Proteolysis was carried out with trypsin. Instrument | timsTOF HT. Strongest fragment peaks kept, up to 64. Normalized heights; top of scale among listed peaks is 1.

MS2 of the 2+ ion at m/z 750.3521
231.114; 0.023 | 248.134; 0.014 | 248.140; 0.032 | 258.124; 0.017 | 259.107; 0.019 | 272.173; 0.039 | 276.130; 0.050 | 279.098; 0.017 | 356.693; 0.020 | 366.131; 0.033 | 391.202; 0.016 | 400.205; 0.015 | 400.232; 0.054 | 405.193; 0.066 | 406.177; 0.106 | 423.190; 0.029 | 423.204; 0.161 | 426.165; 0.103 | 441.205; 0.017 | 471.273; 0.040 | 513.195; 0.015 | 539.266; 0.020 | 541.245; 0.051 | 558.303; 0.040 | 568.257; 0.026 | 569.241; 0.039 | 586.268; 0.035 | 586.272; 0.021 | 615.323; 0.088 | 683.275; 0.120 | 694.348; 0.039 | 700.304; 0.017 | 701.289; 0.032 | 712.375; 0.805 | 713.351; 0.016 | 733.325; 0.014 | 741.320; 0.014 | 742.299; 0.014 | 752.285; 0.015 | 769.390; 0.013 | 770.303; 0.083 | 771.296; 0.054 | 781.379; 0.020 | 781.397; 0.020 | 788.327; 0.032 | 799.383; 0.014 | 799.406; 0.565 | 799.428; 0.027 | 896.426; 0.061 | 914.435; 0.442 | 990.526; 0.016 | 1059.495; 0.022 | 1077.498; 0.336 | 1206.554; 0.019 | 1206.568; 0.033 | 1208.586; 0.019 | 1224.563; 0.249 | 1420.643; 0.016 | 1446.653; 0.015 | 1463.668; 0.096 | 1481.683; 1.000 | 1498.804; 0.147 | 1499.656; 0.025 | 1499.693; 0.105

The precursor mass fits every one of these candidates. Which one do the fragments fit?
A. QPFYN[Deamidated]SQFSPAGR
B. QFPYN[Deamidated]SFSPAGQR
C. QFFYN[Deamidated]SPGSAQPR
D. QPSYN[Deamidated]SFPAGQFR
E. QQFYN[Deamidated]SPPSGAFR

Choose C, QFFYN[Deamidated]SPGSAQPR.

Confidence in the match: secure, 99%
Fragment matches: 248.14 a2 | 258.12 b2-18 | 259.11 b2-17 | 272.17 y2 | 279.10 internal YN[Deamidated] | 356.69 y7(2+) | 366.13 internal YN[Deamidated]S | 391.20 y8-18(2+) | 400.21 y8(2+) | 400.23 y3 | 405.19 b3-18 | 406.18 b3-17 | 423.20 b3 | 426.17 internal FYN[Deamidated] | 471.27 y4 | 558.30 y5 | 568.26 b4-18 | 569.24 b4-17 | 586.27 b4 | 615.32 y6 | 683.28 b5-18 | 701.29 b5 | 712.38 y7 | 771.30 b6-17 | 781.40 y8-18 | 788.33 b6 | 799.41 y8 | 896.43 y9-18 | 914.44 y9 | 1059.50 y10-18 | 1077.50 y10 | 1206.55 y11-18 | 1224.56 y11 | 1499.69 p